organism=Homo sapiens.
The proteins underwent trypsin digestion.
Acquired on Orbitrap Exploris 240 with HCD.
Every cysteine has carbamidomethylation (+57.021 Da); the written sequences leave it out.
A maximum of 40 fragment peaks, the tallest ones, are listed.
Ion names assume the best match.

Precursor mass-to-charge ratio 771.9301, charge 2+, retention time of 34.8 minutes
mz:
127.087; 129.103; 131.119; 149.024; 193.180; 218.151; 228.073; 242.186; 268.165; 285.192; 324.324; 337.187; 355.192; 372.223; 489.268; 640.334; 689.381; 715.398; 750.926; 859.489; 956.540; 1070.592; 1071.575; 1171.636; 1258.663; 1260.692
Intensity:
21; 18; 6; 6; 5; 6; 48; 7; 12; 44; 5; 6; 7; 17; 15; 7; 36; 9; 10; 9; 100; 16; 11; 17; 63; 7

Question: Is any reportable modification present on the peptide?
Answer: Yes, specifically carbamylation on K2.

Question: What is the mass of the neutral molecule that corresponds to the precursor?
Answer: Taking the proton mass 1.00728 off the m/z and then multiplying by 2 gives 1541.846 Da.

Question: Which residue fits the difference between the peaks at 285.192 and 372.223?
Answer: For a gap of 87.031, the match is serine (S), with residue mass 87.032.

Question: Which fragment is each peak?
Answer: 218.15 is y2 +AK, 489.27 is y5 +GDV, 689.38 is y7 +SI, 859.49 is y9 +GI, 956.54 is y10 +P, 1070.59 is y11 +N, 1171.64 is y12 +T, 1258.66 is y13 +S, 715.40 is y14++ +K(+43.01), 285.19 is b2 +IK(+43.01), 372.22 is b3 +S, 129.10 is y1-H2O, 268.17 is b2-NH3, 355.19 is b3-NH3

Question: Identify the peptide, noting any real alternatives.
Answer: {"IK(+43.01)STNPGISIGDVAK": "good"}

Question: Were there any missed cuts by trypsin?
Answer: No missed sites.

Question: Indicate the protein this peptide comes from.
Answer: High mobility group protein B3 (HMGB3, O15347), residues 111 to 125.

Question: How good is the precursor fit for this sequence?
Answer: Calculation gives m/z 771.9279, hence an error of +2.8 ppm.